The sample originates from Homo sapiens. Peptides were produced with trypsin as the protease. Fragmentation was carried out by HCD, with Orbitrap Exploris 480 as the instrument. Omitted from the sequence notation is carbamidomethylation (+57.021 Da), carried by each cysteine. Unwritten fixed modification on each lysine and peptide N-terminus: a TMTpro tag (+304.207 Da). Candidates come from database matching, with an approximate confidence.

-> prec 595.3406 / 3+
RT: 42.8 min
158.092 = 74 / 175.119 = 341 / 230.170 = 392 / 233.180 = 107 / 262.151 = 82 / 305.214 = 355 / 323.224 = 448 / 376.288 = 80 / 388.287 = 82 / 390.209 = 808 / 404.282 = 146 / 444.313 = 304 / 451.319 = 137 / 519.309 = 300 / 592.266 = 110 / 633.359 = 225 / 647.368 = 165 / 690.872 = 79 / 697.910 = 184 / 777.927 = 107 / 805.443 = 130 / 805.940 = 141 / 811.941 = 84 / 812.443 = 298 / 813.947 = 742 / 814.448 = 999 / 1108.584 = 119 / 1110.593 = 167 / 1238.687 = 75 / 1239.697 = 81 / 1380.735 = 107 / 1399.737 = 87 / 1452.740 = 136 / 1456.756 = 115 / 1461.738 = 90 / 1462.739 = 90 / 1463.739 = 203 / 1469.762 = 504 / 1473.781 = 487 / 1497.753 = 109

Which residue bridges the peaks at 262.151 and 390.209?
The gap amounts to 128.058; the matching residue is glutamine (Q) at residue mass 128.059.

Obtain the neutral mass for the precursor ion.
It is 1783.000 Da, since (m/z − 1.00728) × 3 gives that value.

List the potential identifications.
VDQLKSDQSR
Confidence: secure

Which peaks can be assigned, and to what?
m/z 390.209: y3
m/z 305.214: whole tag
m/z 175.119: y1
m/z 519.309: b2
m/z 633.359: y8 2+
m/z 697.910: b7 2+
m/z 647.368: b3
m/z 404.282: b1
m/z 592.266: y5
m/z 1380.735: y9
m/z 262.151: y2
m/z 376.288: a1
m/z 690.872: y9 2+
m/z 158.092: y1-NH3

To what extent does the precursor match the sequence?
The deviation from the calculated m/z of 595.3434 is -4.8 ppm.